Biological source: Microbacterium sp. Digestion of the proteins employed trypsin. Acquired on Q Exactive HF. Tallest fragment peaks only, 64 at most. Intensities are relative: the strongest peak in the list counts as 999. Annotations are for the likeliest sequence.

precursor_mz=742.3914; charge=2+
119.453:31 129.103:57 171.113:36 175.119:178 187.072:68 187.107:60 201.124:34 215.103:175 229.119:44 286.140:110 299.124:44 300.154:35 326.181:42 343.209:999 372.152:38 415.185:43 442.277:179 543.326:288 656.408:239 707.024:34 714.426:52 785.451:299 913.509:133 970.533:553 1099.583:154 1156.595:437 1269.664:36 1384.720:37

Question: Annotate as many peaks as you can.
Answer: internal LG (171.11), y1 (175.12), internal GE (187.07), a2 (187.11), internal TV (201.12), b2 (215.10), internal DL (229.12), internal DLG (286.14), internal LGE (300.15), y3-NH3 (326.18), y3 (343.21), internal GEGQ (372.15), internal DLGE (415.19), y4 (442.28), y5 (543.33), y6 (656.41), y7 (785.45), y8 (913.51), y9 (970.53), y10 (1099.58), y11 (1156.60)

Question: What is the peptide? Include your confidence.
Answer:
* VDLGEGQELTVPAR [high]

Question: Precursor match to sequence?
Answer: Calc. m/z 742.3912, error +0.3 ppm.